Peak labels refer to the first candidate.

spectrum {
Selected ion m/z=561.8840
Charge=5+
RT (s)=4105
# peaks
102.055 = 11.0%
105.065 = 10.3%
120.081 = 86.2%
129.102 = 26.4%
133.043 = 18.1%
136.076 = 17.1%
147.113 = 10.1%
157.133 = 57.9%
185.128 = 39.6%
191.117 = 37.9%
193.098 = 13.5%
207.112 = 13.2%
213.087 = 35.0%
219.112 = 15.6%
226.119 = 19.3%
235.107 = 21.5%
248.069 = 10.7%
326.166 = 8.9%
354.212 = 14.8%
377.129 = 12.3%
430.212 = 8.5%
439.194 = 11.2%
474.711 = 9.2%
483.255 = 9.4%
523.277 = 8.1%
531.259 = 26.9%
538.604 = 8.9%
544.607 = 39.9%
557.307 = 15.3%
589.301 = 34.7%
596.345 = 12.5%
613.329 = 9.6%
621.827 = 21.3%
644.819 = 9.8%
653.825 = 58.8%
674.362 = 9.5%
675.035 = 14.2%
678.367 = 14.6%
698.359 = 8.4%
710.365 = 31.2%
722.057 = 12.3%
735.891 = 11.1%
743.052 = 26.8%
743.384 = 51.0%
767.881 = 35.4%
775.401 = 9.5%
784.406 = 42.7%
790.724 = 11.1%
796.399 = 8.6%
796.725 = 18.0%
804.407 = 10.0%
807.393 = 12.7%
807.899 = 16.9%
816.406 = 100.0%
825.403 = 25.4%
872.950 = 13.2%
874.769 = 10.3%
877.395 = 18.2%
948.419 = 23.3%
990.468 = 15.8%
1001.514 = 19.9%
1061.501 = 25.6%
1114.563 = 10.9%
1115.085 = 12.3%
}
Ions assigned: immonium E 102.055, immonium F 120.081, y1-H2O 129.102, immonium C(cam) 133.043, y1 147.113, a2 157.133, b2 185.128, internal AF-CO 191.117, internal FS-CO 207.112, internal PD 213.087, internal AF 219.112, internal PQ 226.119, internal FS 235.107, internal SC(+57.02) 248.069, internal PQK 354.212, internal PQKE 483.255, y8-NH3++ 523.277, b9++ 531.259, y13+++ 544.607, y9-CH4SO++ 557.307, y9++ 589.301, y10-CH4SO++ 621.827, y10-H2O++ 644.819, y10++ 653.825, y5 674.362, y11-CH4SO++ 678.367, y11++ 710.365, y18+++ 743.052, y18+++ isotope 743.384, y12++ 767.881, y13-CH4SO++ 784.406, y19+++ 796.399, y13-H2O++ 807.393, y13-NH3++ 807.899, y13++ 816.406, y20+++ 825.403, y14++ 872.950, y16++ 1001.514, b9 1061.501
Peptide candidates:
#1 IAFSC(+57.02)PQKELPDLEDLM(+15.99)KRENQK (99%)
PTMs: carbamidomethylation on C5 and oxidation on M17 | Elemental formula: C120H197N33O40S2 | Theoretical neutral mass: 2804.3837 Da | Mass error: -0.0 ppm | Explained intensity: 78% | Bonds covered: 13 of 22 | From protein: Glyoxalase domain-containing protein 4 (GLOD4, Q9HC38) | Organism: Homo sapiens

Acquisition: Species sampled: Homo sapiens. Enzyme used for proteolysis: trypsin. The data were collected using HCD fragmentation.